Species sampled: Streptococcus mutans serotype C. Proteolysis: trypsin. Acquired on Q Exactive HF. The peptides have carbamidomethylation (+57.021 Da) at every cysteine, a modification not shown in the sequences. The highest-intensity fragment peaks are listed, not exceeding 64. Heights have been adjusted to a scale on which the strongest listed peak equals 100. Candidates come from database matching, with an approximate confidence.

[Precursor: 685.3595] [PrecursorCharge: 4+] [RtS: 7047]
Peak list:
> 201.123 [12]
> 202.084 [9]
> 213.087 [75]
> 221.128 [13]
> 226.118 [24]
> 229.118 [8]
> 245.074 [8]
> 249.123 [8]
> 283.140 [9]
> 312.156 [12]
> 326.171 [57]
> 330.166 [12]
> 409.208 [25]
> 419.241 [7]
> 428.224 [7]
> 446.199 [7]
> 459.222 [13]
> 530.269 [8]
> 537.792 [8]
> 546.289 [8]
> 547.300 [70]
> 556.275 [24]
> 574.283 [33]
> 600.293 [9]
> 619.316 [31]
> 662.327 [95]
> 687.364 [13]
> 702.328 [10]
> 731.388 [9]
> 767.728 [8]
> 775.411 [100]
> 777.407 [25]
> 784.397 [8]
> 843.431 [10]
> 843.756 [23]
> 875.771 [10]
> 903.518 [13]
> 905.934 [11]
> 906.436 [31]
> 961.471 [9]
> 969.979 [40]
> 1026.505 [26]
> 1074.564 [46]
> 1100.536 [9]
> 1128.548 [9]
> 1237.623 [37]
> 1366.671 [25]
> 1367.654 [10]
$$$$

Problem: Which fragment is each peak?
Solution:
m/z 419.241: y3 +MLR
m/z 547.300: y4 +Q
m/z 662.327: y5 +D
m/z 775.411: y6 +I
m/z 903.518: y7 +K
m/z 1074.564: y9 +GN
m/z 537.792: y9 2+
m/z 1237.623: y10 +Y
m/z 619.316: y10 2+
m/z 1366.671: y11 +E
m/z 905.934: y15 2+
m/z 969.979: y16 2+ +K
m/z 1026.505: y17 2+ +I
m/z 843.431: y21 3+
m/z 875.771: y22 3+ +P
m/z 326.171: b3 +IPD
m/z 687.364: b6 +LTF
m/z 731.388: b19 3+
m/z 530.269: y4-NH3
m/z 961.471: y16-NH3 2+
m/z 201.123: internal SI
m/z 213.087: internal PD
m/z 221.128: internal TF-CO
m/z 229.118: internal DL
m/z 245.074: internal DE
m/z 249.123: internal TF
m/z 312.156: internal DLT-H2O
m/z 330.166: internal DLT
m/z 574.283: internal PDLTF

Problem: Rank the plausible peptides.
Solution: IPDLTFIKDESIEYGNKIDQMLR
Confidence: high, 99%

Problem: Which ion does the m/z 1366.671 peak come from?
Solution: m/z 1366.671 represents y11, namely the last 11 residues (EYGNKIDQMLR), charge 1+.

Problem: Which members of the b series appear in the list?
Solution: b3, b6 and b19.

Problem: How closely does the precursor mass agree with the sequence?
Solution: Theory gives m/z 685.3572; the error is then +3.4 ppm.